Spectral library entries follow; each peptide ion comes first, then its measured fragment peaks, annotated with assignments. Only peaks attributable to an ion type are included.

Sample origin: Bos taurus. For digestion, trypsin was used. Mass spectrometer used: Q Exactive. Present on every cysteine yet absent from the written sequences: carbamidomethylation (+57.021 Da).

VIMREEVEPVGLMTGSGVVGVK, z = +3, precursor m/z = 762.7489
mz 104.05 y 70 label imm(M)
mz 129.10 y 195 label y1-H2O+
mz 130.09 y 71 label y1-NH3+
mz 147.11 y 134 label y1+
mz 185.17 y 193 label a2+
mz 213.16 y 168 label b2+
mz 254.15 y 261 label int. PVG
mz 303.20 y 202 label y3+
mz 402.27 y 119 label y4+
mz 620.33 y 108 label b11++
mz 645.39 y 134 label y7+
mz 702.42 y 512 label y8+
mz 758.39 y 124 label b6+
mz 803.46 y 746 label y9+
mz 857.46 y 166 label b7+
mz 934.51 y 566 label y10+
mz 986.50 y 1000 label b8+
mz 1104.61 y 447 label y12+
mz 1154.63 y 113 label a10+
mz 1182.62 y 163 label b10+
mz 1239.65 y 456 label b11+
mz 1352.73 y 183 label b12+
Posterior probability: 0.99

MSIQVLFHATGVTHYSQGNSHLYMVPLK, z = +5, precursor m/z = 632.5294
mz 104.05 y 1000 label imm(M)
mz 110.07 y 792 label imm(H)
mz 120.08 y 96 label imm(F)
mz 129.10 y 235 label y1-H2O+
mz 130.09 y 265 label y1-NH3+
mz 136.08 y 84 label imm(Y)
mz 147.11 y 445 label y1+
mz 191.09 y 524 label a2+
mz 200.14 y 164 label int. QV-CO
mz 219.08 y 428 label b2+
mz 228.14 y 138 label int. QV
mz 242.15 y 300 label int. IQ
mz 260.20 y 87 label y2+
mz 285.14 y 120 label int. FH
mz 314.15 y 162 label b3-H2O+
mz 329.18 y 287 label int. SIQ
mz 341.22 y 151 label int. IQV
mz 357.25 y 822 label y3+
mz 428.25 y 117 label int. SIQV
mz 587.35 y 80 label y5+
mz 735.03 y 101 label y20+++
mz 737.37 y 139 label y13++
mz 750.43 y 196 label y6+
mz 780.73 y 152 label y21+++
mz 818.90 y 177 label y14++
mz 829.75 y 137 label y22+++
mz 863.51 y 121 label y7+
mz 867.45 y 107 label y23+++
mz 900.47 y 97 label y24+++
mz 1102.06 y 71 label y20++
Posterior probability: 0.99

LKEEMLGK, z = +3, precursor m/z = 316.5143
mz 101.11 y 61 label imm(K)
mz 102.06 y 126 label imm(E)
mz 104.05 y 291 label imm(M)
mz 129.10 y 1000 label y1-H2O+
mz 130.09 y 386 label y1-NH3+
mz 147.11 y 569 label y1+
mz 186.12 y 145 label y2-H2O+
mz 187.11 y 161 label y2-NH3+
mz 204.14 y 828 label y2+
mz 242.19 y 61 label b2+
mz 500.27 y 73 label b4+
mz 706.35 y 66 label y6+
Posterior probability: 0.98

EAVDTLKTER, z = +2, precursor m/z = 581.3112
mz 102.06 y 120 label a1+
mz 158.09 y 138 label y1-NH3+
mz 173.09 y 426 label a2+
mz 175.12 y 854 label y1+
mz 183.08 y 263 label b2-H2O+
mz 201.09 y 896 label b2+
mz 405.21 y 253 label y3+
mz 533.31 y 462 label y4+
mz 572.31 y 348 label precursor-H2O++
mz 646.39 y 337 label y5+
mz 747.44 y 446 label y6+
mz 862.47 y 1000 label y7+
mz 961.53 y 354 label y8+
Posterior probability: 0.99

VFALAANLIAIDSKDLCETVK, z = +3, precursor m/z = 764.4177
mz 120.08 y 985 label imm(F)
mz 129.10 y 134 label y1-H2O+
mz 130.09 y 44 label y1-NH3+
mz 147.11 y 88 label y1+
mz 157.13 y 127 label int. AL-CO
mz 185.13 y 143 label int. AL
mz 186.09 y 68 label int. AN
mz 191.12 y 58 label int. FA-CO
mz 200.14 y 49 label int. NL-CO
mz 219.11 y 127 label int. FA
mz 219.15 y 1000 label a2+
mz 228.14 y 61 label int. NL
mz 246.18 y 52 label y2+
mz 247.15 y 811 label b2+
mz 256.17 y 133 label int. ALA
mz 257.13 y 121 label int. AAN
mz 299.17 y 119 label int. ANL
mz 318.18 y 604 label b3+
mz 332.20 y 87 label int. FAL
mz 341.22 y 52 label int. NLI
mz 347.23 y 79 label y3+
mz 370.21 y 212 label int. LAAN
mz 403.24 y 67 label int. FALA
mz 403.27 y 59 label a4+
mz 412.26 y 79 label int. ANLI
mz 431.27 y 48 label b4+
mz 636.30 y 65 label y5+
mz 689.85 y 69 label y12++
mz 746.39 y 92 label y13++
mz 749.39 y 84 label y6+
mz 802.94 y 52 label y14++
mz 859.96 y 103 label y15++
mz 864.42 y 78 label y7+
mz 895.48 y 187 label y16++
mz 930.99 y 298 label y17++
mz 987.54 y 171 label y18++
mz 992.51 y 44 label y8+
mz 1023.06 y 307 label y19++
mz 1079.55 y 144 label y9+
mz 1096.59 y 45 label y20++
mz 1194.57 y 258 label y10+
mz 1307.66 y 183 label y11+
mz 1378.69 y 445 label y12+
mz 1491.78 y 161 label y13+
Posterior probability: 0.99